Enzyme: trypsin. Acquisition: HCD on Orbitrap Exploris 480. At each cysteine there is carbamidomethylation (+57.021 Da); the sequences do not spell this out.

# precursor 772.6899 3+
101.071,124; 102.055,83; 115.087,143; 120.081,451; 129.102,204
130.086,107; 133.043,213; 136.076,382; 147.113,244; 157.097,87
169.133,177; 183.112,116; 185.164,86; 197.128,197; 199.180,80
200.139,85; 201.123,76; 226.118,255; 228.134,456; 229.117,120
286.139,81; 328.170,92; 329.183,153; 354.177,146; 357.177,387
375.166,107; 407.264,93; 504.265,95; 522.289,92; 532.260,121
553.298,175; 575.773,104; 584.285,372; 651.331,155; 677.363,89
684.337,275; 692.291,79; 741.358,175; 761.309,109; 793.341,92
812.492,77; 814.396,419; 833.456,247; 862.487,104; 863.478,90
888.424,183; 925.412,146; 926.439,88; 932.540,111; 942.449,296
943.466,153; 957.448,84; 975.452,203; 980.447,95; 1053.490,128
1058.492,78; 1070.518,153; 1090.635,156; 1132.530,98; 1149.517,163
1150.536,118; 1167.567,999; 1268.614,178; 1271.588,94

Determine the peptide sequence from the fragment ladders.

With m/z 772.6899 and charge 3+, the precursor has a neutral mass of 2315.048 Da.

In the y series, reading runs from the C-terminus and begins at water plus a proton (19.018):
y1 147.113: +128.095 = K
y3 407.264: +260.151 = maybe F + L/I; order not shown
y4 522.289: +115.025 = D
y5 651.331: +129.042 = E
y6 814.396: +163.065 = Y
y7 942.449: +128.053 = Q
y8 1070.518: +128.069 = Q
y9 1167.567: +97.049 = P
y10 1268.614: +101.047 = T
From the last y ion up to MH+: 1047.44 = an unread stretch

b series from the N-terminal end, starting value H+ (1.007):
b(n) 228.134: +227.127 = maybe A + R, or L/I + N, or Q + V; order not shown
b(n) 357.177: +129.043 = E
b(n) 553.298: +196.121 = maybe P + V; order not shown
b(n) 684.337: +131.039 = M
b(n) 741.358: +57.021 = G
b(n) 888.424: +147.066 = F
b(n) 1149.517: +261.093 = maybe C(+57.02) + T, or F + N, or M(+15.99) + N; order not shown

Between the cleavages of b 888.424 and y 1268.614, by the precursor mass: 160.02 = C(+57.02)

Partial sequence: [227.127]E[196.121]MGFCTPQQYED[260.151]K.

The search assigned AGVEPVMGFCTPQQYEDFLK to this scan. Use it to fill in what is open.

227.127 = AGV (calculated 227.127)
196.121 = PV (calculated 196.121)
260.151 = FL (calculated 260.152)
Calculated mass 2315.060 Da; observed 2315.048 Da.

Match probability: 99%
Labelled peaks:
101.071 → a2
102.055 → Imm-E
120.081 → Imm-F
129.102 → y1-H2O
130.086 → y1-NH3
133.043 → Imm-C(cam)
136.076 → Imm-Y
147.113 → y1
157.097 → GV internal
169.133 → PV-CO internal
197.128 → PV internal
200.139 → a3
201.123 → VE-CO internal
226.118 → PQ internal
228.134 → b3
229.117 → VE internal
286.139 → GVE internal
328.170 → PVM internal
329.183 → a4
354.177 → PQQ internal
357.177 → b4
407.264 → y3
522.289 → y4
532.260 → PVMGF internal
553.298 → b6
575.773 → y9-NH3^2
584.285 → y9^2
651.331 → y5
684.337 → b7
692.291 → PVMGFC internal
741.358 → b8
761.309 → PQQYED internal
814.396 → y6
888.424 → b9
942.449 → y7
980.447 → y16^2
1053.490 → y8-NH3
1070.518 → y8
1149.517 → b11
1150.536 → y9-NH3
1167.567 → y9
1268.614 → y10